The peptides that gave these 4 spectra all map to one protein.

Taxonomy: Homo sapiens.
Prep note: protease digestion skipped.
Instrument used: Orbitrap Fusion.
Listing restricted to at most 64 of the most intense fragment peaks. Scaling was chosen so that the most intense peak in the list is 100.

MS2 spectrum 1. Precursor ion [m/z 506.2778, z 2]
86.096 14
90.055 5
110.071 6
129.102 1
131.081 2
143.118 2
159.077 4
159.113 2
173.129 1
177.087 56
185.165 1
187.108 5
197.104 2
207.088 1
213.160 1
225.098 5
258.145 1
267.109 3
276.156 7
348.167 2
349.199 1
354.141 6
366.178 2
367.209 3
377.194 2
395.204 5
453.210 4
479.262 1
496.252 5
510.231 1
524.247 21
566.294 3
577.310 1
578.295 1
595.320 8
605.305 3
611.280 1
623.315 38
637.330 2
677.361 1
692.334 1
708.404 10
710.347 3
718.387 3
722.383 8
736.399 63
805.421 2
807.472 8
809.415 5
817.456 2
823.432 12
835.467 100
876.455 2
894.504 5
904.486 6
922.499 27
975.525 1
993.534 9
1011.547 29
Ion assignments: {"90.055": "y1", "177.087": "y2", "276.156": "y3", "258.145": "b3", "395.204": "b4", "524.247": "b5", "623.315": "b6", "736.399": "b7", "835.467": "b8", "922.499": "b9", "159.077": "y2-H2O", "823.432": "y8-H2O", "377.194": "b4-H2O", "605.305": "b6-H2O", "718.387": "b7-H2O", "817.456": "b8-H2O", "904.486": "b9-H2O", "143.118": "a2", "367.209": "a4", "496.252": "a5", "595.320": "a6", "708.404": "a7", "807.472": "a8", "894.504": "a9", "1011.547": "p", "159.113": "internal-VS-CO", "185.165": "internal-VI-CO", "187.108": "internal-VS", "197.104": "internal-SH-CO", "207.088": "internal-SH-H2O", "213.160": "internal-VI", "225.098": "internal-SH", "267.109": "internal-HE", "348.167": "internal-HEV-H2O", "354.141": "internal-SHE", "366.178": "internal-HEV", "453.210": "internal-SHEV", "479.262": "internal-HEVI", "86.096": "imm L/I", "110.071": "imm H"}
Rank 1: GLSHEVIVSA
How sure: 99%

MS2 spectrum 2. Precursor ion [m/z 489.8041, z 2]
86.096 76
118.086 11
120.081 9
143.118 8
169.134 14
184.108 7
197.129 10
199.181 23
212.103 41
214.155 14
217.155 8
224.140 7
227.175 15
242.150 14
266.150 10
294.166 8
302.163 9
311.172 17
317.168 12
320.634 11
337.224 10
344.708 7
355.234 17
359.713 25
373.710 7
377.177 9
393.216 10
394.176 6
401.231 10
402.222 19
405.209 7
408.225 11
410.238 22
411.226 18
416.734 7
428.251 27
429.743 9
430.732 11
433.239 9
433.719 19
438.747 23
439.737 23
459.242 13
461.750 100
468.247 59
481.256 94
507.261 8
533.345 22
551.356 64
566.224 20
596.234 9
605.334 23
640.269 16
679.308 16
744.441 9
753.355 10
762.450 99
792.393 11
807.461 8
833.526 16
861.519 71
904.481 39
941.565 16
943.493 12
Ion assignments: {"118.086": "y1", "217.155": "y2", "428.251": "y4", "242.150": "b2", "355.234": "b3", "551.356": "b5", "762.450": "b7", "861.519": "b8", "410.238": "y4-H2O", "411.226": "y4-NH3", "224.140": "b2-H2O", "337.224": "b3-H2O", "533.345": "b5-H2O", "744.441": "b7-H2O", "214.155": "a2", "833.526": "a8", "311.172": "internal-VPN", "408.225": "internal-PVPN", "86.096": "imm L/I"}
Rank 1: QILPVPNVV
How sure: 99%

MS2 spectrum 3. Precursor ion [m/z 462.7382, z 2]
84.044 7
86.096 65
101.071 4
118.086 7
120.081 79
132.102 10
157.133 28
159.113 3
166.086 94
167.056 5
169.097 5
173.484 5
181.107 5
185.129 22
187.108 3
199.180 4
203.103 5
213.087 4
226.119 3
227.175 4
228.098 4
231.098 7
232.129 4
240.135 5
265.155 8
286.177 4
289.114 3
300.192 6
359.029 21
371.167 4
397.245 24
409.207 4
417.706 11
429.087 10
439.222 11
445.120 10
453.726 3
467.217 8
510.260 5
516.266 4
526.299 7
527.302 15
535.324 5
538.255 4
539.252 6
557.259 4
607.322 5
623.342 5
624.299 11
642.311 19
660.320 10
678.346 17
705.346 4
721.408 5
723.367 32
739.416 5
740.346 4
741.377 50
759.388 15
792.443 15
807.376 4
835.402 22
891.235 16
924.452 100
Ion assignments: {"166.086": "y1", "265.155": "y2", "409.207": "y4", "510.260": "y5", "740.346": "y7", "185.129": "b2", "286.177": "b3", "516.266": "b5", "660.320": "b7", "759.388": "b8", "642.311": "b7-H2O", "741.377": "b8-H2O", "157.133": "a2", "159.113": "internal-SV-CO", "169.097": "internal-SV-H2O", "187.108": "internal-SV", "203.103": "internal-TE-CO", "213.087": "internal-TE-H2O", "231.098": "internal-TE", "84.044": "imm E-H2O", "86.096": "imm L/I", "120.081": "imm F"}
Rank 1: ALTETGSVF
How sure: 99%

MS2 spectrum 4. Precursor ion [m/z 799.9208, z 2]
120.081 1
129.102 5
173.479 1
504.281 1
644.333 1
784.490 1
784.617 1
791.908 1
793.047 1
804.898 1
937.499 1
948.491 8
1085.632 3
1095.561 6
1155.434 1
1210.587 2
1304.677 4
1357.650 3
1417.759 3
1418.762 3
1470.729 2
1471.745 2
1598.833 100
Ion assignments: {"948.491": "y9", "1095.561": "y10", "1210.587": "y11", "1357.650": "y12", "1470.729": "y13", "504.281": "b4", "1304.677": "b12", "1417.759": "b13", "644.333": "b12-NH3²⁺", "1598.833": "p", "120.081": "imm F", "1418.762": "b13 13C"}
Rank 1: KLFDFPGRGASQIY
How sure: 99%

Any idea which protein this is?
Protein RCC2 (RCC2, Q9P258).

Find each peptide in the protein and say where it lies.
GLSHEVIVSA (198-207), ALTETGSVF (216-224), QILPVPNVV (323-331), KLFDFPGRGASQIY (377-390).

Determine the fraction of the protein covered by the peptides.
Covered residues: 42/522 (8%).